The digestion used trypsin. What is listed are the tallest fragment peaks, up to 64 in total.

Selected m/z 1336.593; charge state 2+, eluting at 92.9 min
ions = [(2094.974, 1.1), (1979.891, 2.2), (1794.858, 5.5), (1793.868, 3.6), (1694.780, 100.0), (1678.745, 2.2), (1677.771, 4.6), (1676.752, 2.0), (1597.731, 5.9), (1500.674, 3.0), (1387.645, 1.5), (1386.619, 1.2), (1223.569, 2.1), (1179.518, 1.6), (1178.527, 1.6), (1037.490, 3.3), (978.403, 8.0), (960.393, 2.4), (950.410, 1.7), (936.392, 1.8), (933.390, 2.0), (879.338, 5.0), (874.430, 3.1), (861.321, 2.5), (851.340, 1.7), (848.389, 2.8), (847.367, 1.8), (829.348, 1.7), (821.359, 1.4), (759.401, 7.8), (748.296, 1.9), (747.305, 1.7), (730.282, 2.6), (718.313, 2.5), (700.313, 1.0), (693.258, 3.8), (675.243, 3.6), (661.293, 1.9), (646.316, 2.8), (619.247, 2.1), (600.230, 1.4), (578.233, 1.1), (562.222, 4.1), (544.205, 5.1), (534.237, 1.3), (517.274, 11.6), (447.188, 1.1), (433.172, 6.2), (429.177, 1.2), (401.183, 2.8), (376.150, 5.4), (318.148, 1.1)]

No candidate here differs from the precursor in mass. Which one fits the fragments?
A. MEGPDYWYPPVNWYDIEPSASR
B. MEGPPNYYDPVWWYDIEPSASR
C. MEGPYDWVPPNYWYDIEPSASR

It's C: MEGPYDWVPPNYWYDIEPSASR.

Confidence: near certain, 99%
Fragment ions: 1694.780 y14, 517.274 y5, 978.403 b8, 759.401 y7, 433.172 internal-GPYD, 1597.731 y13, 1794.858 y15 isotope, 376.150 internal-PYD, 879.338 b7, 1677.771 y14-NH3, 693.258 b6, 675.243 b6-H2O, 1793.868 y15, 1037.490 y9, 874.430 y8, 1500.674 y12, 401.183 internal-DWV, 646.316 y6, 861.321 b7-H2O, 960.393 b8-H2O, 1223.569 y10, 1676.752 y14-H2O, 950.410 a8, 851.340 a7, 821.359 internal-PPNYWY, 1386.619 y11, 318.148 internal-GPY, 578.233 b5, 2094.974 y17, 447.188 internal-EGPY